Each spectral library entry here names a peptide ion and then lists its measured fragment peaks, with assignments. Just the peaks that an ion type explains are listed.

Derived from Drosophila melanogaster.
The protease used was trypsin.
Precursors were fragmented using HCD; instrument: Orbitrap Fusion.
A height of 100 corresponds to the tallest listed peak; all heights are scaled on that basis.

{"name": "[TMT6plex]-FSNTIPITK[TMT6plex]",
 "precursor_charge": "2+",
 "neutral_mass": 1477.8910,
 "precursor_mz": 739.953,
 "msms": [[120.081, 2, "Imm-F"], [230.170, 68, "tag ion"], [285.119, 2, "SNT-H2O internal"], [303.129, 2, "SNT internal"], [349.243, 18, "a1"], [376.275, 30, "y1"], [377.238, 23, "b1"], [436.275, 3, "a2"], [464.270, 8, "b2"], [477.323, 25, "y2"], [550.319, 4, "a3"], [578.313, 17, "b3"], [590.407, 4, "y3"], [651.366, 18, "a4"], [661.350, 9, "b4-H2O"], [669.449, 3, "y4-H2O"], [679.361, 52, "b4"], [687.460, 100, "y4"], [730.948, 3, "p-H2O 2+"], [731.442, 6, "p-NH3 2+"], [764.450, 17, "a5"], [774.434, 7, "b5-H2O"], [792.445, 39, "b5"], [800.544, 8, "y5"], [889.498, 3, "b6"], [901.591, 3, "y6"], [1002.581, 4, "b7"], [1015.636, 3, "y7"], [1102.666, 5, "y8"]]}
Chance of being right: 99%

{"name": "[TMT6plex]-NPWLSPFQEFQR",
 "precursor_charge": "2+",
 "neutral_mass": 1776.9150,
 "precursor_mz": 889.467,
 "msms": [[120.081, 15, "Imm-F"], [158.092, 3, "y1-NH3"], [159.091, 6, "Imm-W"], [175.119, 22, "y1"], [230.170, 100, "tag ion"], [256.144, 8, "PW-CO internal"], [276.134, 7, "FQ internal"], [284.138, 12, "PW internal"], [316.218, 26, "a1"], [344.212, 74, "b1"], [373.186, 10, "PFQ internal"], [405.176, 3, "FQE internal"], [433.219, 3, "y3-NH3"], [441.265, 16, "b2"], [450.246, 13, "y3"], [484.254, 5, "PWLS internal"], [502.229, 10, "PFQE internal"], [599.349, 12, "a3"], [627.344, 17, "b3"], [740.428, 20, "b4"], [777.359, 3, "PFQEFQ internal"], [809.451, 3, "b5-H2O"], [827.462, 14, "b5"], [880.953, 8, "p-NH3 2+"], [934.441, 3, "y7-NH3"], [951.467, 25, "y7"], [1038.499, 24, "y8"], [1151.581, 19, "y9"], [1337.664, 6, "y10"], [1338.664, 8, "y10 13C"], [1434.714, 42, "y11"]]}
Chance of being right: 99%

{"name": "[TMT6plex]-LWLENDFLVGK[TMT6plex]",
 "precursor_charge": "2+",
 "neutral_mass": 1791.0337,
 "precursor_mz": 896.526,
 "msms": [[120.081, 7, "Imm-F"], [159.092, 3, "Imm-W"], [230.170, 100, "tag ion"], [315.259, 31, "a1"], [341.108, 1, "END-H2O internal"], [343.254, 51, "b1"], [359.119, 1, "END internal"], [376.275, 24, "y1"], [377.145, 4, "NDF internal"], [433.296, 50, "y2"], [472.203, 1, "LEND internal"], [490.229, 2, "NDFL internal"], [501.338, 10, "a2"], [529.333, 43, "b2"], [532.365, 28, "y3"], [614.422, 6, "a3"], [642.417, 17, "b3"], [645.449, 14, "y4"], [743.464, 4, "a4"], [771.460, 17, "b4"], [792.517, 23, "y5"], [857.505, 2, "a5"], [885.500, 7, "b5"], [888.012, 5, "p-NH3 2+"], [907.548, 7, "y6"], [1000.529, 44, "b6"], [1004.560, 1, "y7-NH3"], [1021.585, 13, "y7"], [1119.603, 6, "a7"], [1132.618, 3, "y8-H2O"], [1147.597, 19, "b7"], [1150.630, 12, "y8"], [1232.684, 2, "a8"], [1260.682, 13, "b8"], [1263.714, 7, "y9"], [1359.750, 9, "b9"], [1449.793, 6, "y10"]]}
Chance of being right: 99%

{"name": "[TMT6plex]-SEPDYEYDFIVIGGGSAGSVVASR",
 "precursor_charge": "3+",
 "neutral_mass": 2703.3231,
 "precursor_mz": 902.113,
 "msms": [[120.081, 51, "Imm-F"], [136.076, 71, "Imm-Y"], [175.119, 26, "y1"], [230.170, 100, "tag ion"], [251.102, 7, "DY-CO internal"], [279.097, 24, "DY internal"], [293.113, 6, "YE internal"], [317.202, 7, "b1"], [333.188, 8, "y3"], [432.255, 5, "y4"], [446.244, 21, "b2"], [618.356, 4, "y6"], [658.323, 54, "b4"], [675.378, 14, "y7"], [746.415, 8, "y8"], [821.387, 39, "b5"], [833.445, 6, "y9"], [890.467, 14, "y10"], [947.490, 36, "y11"], [950.429, 67, "b6"], [1004.510, 84, "y12"], [1113.491, 7, "b7"], [1117.593, 36, "y13"], [1216.663, 14, "y14"], [1228.518, 81, "b8"], [1375.586, 28, "b9"], [1488.674, 10, "b10"]]}
Chance of being right: 99%

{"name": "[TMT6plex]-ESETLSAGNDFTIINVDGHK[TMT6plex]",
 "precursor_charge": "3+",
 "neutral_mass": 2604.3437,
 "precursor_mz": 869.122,
 "msms": [[120.081, 28, "Imm-F"], [228.134, 8, "IN internal"], [230.077, 7, "ND internal"], [230.170, 64, "tag ion"], [249.123, 6, "FT internal"], [257.171, 10, "y2 2+"], [285.682, 8, "y3 2+"], [287.099, 16, "GND internal"], [343.195, 10, "y4 2+"], [358.136, 15, "AGND internal"], [359.213, 15, "b1"], [376.276, 84, "y1"], [446.245, 9, "b2"], [449.751, 7, "y6 2+"], [513.335, 30, "y2"], [547.293, 7, "a3"], [570.357, 100, "y3"], [575.288, 37, "b3"], [648.341, 8, "a4"], [658.325, 14, "b4-H2O"], [676.336, 69, "b4"], [685.384, 64, "y4"], [761.425, 15, "a5"], [771.409, 14, "b5-H2O"], [784.453, 26, "y5"], [789.420, 86, "b5"], [848.457, 7, "a6"], [858.442, 29, "b6-H2O"], [876.452, 69, "b6"], [881.468, 8, "y6-NH3"], [898.496, 52, "y6"], [929.479, 20, "b7-H2O"], [947.490, 35, "b7"], [1004.511, 26, "b8"], [1011.580, 34, "y7"], [1118.554, 14, "b9"], [1124.664, 9, "y8"], [1225.711, 6, "y9"], [1233.581, 38, "b10"], [1380.650, 6, "b11"], [1381.653, 6, "b11 13C"], [1463.687, 9, "b12-H2O"], [1464.689, 12, "b12-H2O 13C"], [1481.698, 7, "b12"], [1482.701, 7, "b12 13C"]]}
Chance of being right: 99%